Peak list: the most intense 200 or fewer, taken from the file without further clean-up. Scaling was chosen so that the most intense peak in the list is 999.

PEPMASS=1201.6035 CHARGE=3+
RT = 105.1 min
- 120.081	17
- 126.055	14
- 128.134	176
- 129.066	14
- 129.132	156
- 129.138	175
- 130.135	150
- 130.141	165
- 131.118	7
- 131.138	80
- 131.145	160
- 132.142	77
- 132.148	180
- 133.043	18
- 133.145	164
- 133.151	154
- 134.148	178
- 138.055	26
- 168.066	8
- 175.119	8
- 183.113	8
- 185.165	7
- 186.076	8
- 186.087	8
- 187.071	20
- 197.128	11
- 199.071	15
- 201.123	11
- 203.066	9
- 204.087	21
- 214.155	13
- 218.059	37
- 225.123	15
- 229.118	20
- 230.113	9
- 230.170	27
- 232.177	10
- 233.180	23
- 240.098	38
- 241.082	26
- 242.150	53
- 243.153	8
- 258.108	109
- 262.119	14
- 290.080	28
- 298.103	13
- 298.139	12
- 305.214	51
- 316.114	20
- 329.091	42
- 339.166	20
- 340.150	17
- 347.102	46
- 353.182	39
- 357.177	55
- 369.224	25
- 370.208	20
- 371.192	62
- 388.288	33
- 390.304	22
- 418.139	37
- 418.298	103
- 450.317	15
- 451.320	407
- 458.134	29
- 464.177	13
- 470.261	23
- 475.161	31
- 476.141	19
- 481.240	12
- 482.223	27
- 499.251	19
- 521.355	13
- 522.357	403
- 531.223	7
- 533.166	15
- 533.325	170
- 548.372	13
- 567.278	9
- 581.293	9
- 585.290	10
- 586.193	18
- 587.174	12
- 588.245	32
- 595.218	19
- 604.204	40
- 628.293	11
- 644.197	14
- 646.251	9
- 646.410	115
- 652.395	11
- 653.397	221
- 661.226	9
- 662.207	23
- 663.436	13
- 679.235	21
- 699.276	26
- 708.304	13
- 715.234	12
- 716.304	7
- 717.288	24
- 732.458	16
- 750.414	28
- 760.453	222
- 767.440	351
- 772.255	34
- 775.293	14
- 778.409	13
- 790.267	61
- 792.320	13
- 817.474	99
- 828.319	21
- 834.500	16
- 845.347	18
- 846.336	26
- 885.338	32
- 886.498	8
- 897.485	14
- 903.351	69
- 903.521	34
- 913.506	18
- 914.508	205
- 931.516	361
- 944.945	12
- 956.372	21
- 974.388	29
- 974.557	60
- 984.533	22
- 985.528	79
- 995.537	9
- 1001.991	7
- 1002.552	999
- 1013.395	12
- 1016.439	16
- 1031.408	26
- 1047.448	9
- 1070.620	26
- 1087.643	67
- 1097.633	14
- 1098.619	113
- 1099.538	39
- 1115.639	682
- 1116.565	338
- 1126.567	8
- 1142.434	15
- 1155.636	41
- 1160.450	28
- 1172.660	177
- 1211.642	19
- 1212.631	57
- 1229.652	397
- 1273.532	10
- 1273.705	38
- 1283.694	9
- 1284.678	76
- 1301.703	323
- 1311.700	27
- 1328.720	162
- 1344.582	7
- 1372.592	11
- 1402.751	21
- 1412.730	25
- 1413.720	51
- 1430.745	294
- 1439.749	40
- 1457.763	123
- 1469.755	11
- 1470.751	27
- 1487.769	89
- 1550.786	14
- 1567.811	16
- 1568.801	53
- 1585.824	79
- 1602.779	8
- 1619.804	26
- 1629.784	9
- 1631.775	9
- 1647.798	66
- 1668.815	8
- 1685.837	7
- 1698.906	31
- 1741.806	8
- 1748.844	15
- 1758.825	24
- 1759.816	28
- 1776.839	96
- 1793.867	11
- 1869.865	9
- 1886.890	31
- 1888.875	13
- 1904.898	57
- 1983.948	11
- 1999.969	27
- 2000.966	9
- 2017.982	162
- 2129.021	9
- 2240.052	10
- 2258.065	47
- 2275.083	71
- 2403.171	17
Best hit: [+304.2071]-LDLNGNALGEEGC[+57.0215]EQLQEVLDSFNMAK[+304.2071], 99%
Mods: a TMTpro tag on the N-terminus, carbamidomethylation on C13 and a TMTpro tag on K27 | Chemical formula: C141[13C]14H250N36[15N]4O53S2 | Monoisotopic mass: 3601.7889 Da | Precursor error: -0.1 ppm | Intensity explained: 88% | Bonds covered: 25 of 26 | Source protein: Ran GTPase-activating protein 1 (Rangap1, A0A0G2K5R3) | Protein positions: 374-400 | Organism: Rattus norvegicus | Precursor neutral mass: 3601.789 Da | Order taken from the database: D21-S22
What each peak is: [(120.081, "Imm-F"), (128.134, "reporter"), (129.132, "reporter"), (129.138, "reporter"), (130.135, "reporter"), (130.141, "reporter"), (131.138, "reporter"), (131.145, "reporter"), (132.142, "reporter"), (132.148, "reporter"), (133.043, "Imm-C(cam)"), (133.145, "reporter"), (133.151, "reporter"), (134.148, "reporter"), (186.087, "internal-NA"), (187.071, "internal-GE"), (201.123, "internal-DL-CO"), (203.066, "internal-DS"), (214.155, "internal-QL-CO"), (218.059, "internal-GC[+57.0215]"), (229.118, "internal-DL"), (230.113, "internal-EQ-CO"), (240.098, "internal-EQ-H2O"), (242.150, "internal-QL"), (243.153, "internal-QL M+1"), (258.108, "internal-EQ"), (262.119, "internal-FN"), (290.080, "internal-C[+57.0215]E"), (298.103, "internal-GEE-H2O"), (305.214, "whole tag"), (316.114, "internal-GEE"), (329.091, "internal-EGC[+57.0215]-H2O"), (339.166, "internal-QEV-H2O"), (347.102, "internal-EGC[+57.0215]"), (353.182, "internal-EQL-H2O"), (357.177, "internal-QEV"), (370.208, "internal-QLQ"), (371.192, "internal-EQL"), (390.304, "a1"), (418.139, "internal-C[+57.0215]EQ"), (418.298, "b1"), (451.320, "y1"), (464.177, "internal-DSFN"), (470.261, "internal-LQEV"), (475.161, "internal-GC[+57.0215]EQ"), (476.141, "internal-EEGC[+57.0215]"), (499.251, "internal-EQLQ"), (522.357, "y2"), (531.223, "internal-C[+57.0215]EQL"), (533.325, "b2"), (646.410, "b3"), (653.397, "y3"), (732.458, "a4"), (750.414, "y4-NH3"), (760.453, "b4"), (767.440, "y4"), (817.474, "b5"), (897.485, "y5-NH3"), (903.521, "a6"), (913.506, "b6-H2O"), (914.508, "y5"), (931.516, "b6"), (974.557, "a7"), (985.528, "b7-NH3"), (1002.552, "b7"), (1087.643, "a8"), (1097.633, "b8-H2O"), (1098.619, "b8-NH3"), (1099.538, "y7-NH3"), (1115.639, "b8"), (1116.565, "y7"), (1155.636, "b9-NH3"), (1172.660, "b9"), (1211.642, "y8-H2O"), (1212.631, "y8-NH3"), (1229.652, "y8"), (1273.705, "a10"), (1283.694, "b10-H2O"), (1284.678, "b10-NH3"), (1301.703, "b10"), (1311.700, "y9-NH3"), (1328.720, "y9"), (1402.751, "a11"), (1412.730, "b11-H2O"), (1413.720, "b11-NH3"), (1430.745, "b11"), (1439.749, "y10-H2O"), (1457.763, "y10"), (1469.755, "b12-H2O"), (1470.751, "b12-NH3"), (1487.769, "b12"), (1567.811, "y11-H2O"), (1568.801, "y11-NH3"), (1585.824, "y11"), (1619.804, "a13"), (1629.784, "b13-H2O"), (1647.798, "b13"), (1698.906, "y12"), (1748.844, "a14"), (1758.825, "b14-H2O"), (1759.816, "b14-H2O M+1"), (1776.839, "b14"), (1886.890, "b15-H2O"), (1904.898, "b15"), (1999.969, "b16-H2O"), (2000.966, "b16-H2O M+1"), (2017.982, "b16"), (2129.021, "b17-NH3"), (2258.065, "b18-NH3"), (2275.083, "b18")]

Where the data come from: Biological source: Rattus norvegicus. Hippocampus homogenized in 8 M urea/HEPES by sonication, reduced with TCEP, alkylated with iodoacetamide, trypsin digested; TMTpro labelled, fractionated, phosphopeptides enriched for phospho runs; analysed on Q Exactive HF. The enzyme used for digestion was trypsin. Data were collected on Q Exactive HF.